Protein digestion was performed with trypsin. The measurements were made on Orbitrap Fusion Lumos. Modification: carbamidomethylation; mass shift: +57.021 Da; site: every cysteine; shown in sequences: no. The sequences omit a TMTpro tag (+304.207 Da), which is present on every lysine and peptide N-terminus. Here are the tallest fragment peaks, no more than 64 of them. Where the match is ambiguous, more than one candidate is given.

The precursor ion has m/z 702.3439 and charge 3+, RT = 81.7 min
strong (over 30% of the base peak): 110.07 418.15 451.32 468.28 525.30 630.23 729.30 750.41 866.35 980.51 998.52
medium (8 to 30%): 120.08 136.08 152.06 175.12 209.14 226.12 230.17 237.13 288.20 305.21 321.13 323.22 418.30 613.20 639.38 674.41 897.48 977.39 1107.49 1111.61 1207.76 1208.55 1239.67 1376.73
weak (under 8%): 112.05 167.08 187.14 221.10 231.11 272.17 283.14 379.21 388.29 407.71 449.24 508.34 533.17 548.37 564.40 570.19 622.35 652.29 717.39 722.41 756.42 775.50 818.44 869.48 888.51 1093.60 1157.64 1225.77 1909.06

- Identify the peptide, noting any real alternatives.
  YGPQFTLQHVPDY[Phospho]R
Posterior probability: 99%

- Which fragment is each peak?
  110.07 is Imm-H; 120.08 is Imm-F; 136.08 is Imm-Y; 175.12 is y1; 209.14 is internal-HV-CO; 226.12 is internal-PQ; 237.13 is internal-HV; 283.14 is internal-GPQ; 305.21 is intact tag; 379.21 is internal-LQH; 418.15 is y2; 468.28 is b1; 525.30 is b2; 533.17 is y3; 613.20 is y4-NH3; 622.35 is b3; 630.23 is y4; 722.41 is a4; 729.30 is y5; 750.41 is b4; 866.35 is y6; 869.48 is a5; 897.48 is b5; 977.39 is y7-NH3; 980.51 is b6-H2O; 998.52 is b6; 1093.60 is b7-H2O; 1107.49 is y8; 1111.61 is b7; 1208.55 is y9; 1239.67 is b8; 1376.73 is b9